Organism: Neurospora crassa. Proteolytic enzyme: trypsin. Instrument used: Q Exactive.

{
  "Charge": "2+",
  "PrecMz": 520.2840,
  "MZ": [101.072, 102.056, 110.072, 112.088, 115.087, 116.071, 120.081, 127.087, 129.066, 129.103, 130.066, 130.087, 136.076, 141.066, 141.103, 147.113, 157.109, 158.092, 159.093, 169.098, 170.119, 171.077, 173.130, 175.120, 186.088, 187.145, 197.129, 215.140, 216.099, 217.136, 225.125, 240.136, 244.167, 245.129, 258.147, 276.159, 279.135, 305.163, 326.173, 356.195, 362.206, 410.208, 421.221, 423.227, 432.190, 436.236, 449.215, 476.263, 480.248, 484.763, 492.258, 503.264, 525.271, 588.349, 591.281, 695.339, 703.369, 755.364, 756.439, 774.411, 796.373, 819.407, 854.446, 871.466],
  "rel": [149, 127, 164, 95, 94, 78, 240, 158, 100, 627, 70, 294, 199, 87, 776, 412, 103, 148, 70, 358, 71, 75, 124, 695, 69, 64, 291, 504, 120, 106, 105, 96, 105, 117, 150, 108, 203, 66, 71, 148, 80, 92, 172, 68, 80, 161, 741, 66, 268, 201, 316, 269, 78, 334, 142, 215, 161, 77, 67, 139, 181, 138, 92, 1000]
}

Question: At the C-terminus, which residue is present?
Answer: R (arginine).

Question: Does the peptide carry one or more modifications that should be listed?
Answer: No, nothing to report.

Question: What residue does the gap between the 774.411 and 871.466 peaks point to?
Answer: A residue mass of 97.053, that of proline (P), matches the observed gap of 97.055.

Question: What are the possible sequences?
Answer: APPADVNLSR
Reliability: probable
Other possibilities: none

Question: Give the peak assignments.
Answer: 112.088 imm(R-NH3), 141.103 a2, 157.109 y1-H2O, 158.092 y1-NH3, 169.098 b2, 175.120 y1, 245.129 y2-NH3, 436.236 y8++, 480.248 PPADV internal, 484.763 y9++, 588.349 y5, 703.369 y6, 774.411 y7, 854.446 y8-NH3, 871.466 y8

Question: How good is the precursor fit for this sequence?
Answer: Expected m/z 520.2802; deviation +7.3 ppm.

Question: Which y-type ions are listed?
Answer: y1, y5, y6, y7, y8 and y9.

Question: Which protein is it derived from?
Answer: Coatomer subunit zeta (NCU02538, Q7SHS6), residues 171 to 180.